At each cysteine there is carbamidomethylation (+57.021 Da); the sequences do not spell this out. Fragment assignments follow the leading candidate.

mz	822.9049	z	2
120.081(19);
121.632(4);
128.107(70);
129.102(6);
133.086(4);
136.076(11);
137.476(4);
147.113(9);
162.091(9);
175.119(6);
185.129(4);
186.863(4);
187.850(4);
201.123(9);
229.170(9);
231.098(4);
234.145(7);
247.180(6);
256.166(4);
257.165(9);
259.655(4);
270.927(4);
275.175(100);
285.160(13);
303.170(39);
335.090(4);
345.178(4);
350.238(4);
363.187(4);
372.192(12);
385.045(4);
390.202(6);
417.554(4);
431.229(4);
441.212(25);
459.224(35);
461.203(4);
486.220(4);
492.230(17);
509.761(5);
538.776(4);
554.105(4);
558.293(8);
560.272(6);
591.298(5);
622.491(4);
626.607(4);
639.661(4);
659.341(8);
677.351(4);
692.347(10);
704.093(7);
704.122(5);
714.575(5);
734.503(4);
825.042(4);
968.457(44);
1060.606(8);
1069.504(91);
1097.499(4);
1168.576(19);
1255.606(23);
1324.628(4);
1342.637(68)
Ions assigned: 275.175 -> a2 | 1069.504 -> y9 | 128.107 -> a1 | 1342.637 -> y12 | 968.457 -> y8 | 303.170 -> b2 | 459.224 -> b4-H2O | 1255.606 -> y11 | 120.081 -> imm(F) | 1168.576 -> y10 | 492.230 -> y4 | 285.160 -> b2-H2O | 372.192 -> b3-H2O | 692.347 -> y6 | 201.123 -> int. VT | 147.113 -> y1 | 558.293 -> b5-H2O | 659.341 -> b6-H2O | 234.145 -> y2 | 390.202 -> b3 | 129.102 -> y1-H2O | 591.298 -> y5 | 1324.628 -> y12-H2O | 231.098 -> int. ET | 677.351 -> b6 | 345.178 -> y3-H2O | 363.187 -> y3
Peptide matches:
#1 (ac)-LFSSVTFETVEESK (70%)

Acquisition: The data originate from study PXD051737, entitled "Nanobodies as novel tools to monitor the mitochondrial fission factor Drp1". Sampled organism(s): Homo sapiens. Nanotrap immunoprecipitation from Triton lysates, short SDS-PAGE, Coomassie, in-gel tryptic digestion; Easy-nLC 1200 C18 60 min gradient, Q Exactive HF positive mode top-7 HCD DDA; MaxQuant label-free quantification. Conditions of this sample: strain: HEK293; material: cell lysate pull-down (bound fraction); extract: nanotrap immunoprecipitation. The protein sample was treated with trypsin for digestion. The spectra were recorded on Q Exactive HF. The software merged each recognised isotope cluster into one peak at charge 1.